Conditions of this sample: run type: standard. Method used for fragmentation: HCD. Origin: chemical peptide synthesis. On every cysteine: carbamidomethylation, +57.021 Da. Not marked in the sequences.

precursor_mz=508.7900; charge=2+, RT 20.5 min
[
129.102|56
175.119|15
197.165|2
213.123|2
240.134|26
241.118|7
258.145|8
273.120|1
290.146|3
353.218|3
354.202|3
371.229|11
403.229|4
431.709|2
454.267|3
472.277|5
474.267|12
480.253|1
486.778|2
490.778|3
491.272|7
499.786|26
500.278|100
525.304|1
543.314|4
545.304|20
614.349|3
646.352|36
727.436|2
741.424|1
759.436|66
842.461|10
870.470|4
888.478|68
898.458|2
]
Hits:
* KELTAAIDR, very high
Mods: none
Elemental formula: C43H77N13O15
Share of listed intensity explained: 85%
Cleavages seen: 8 of 8
Measured neutral mass: 1015.565 Da
Peak assignments: 500.278 prec-NH3²⁺; 888.478 y8; 759.436 y7; 646.352 y6; 240.134 b2-H2O; 499.786 prec-H2O²⁺; 545.304 y5; 175.119 y1; 474.267 y4; 371.229 b3; 842.461 b8; 258.145 b2; 241.118 b2-NH3; 472.277 b4; 403.229 y3; 543.314 b5; 870.470 y8-H2O; 353.218 b3-H2O; 354.202 b3-NH3; 290.146 y2; 614.349 b6; 454.267 b4-H2O; 727.436 b7; 273.120 y2-NH3; 525.304 b5-H2O; 741.424 y7-H2O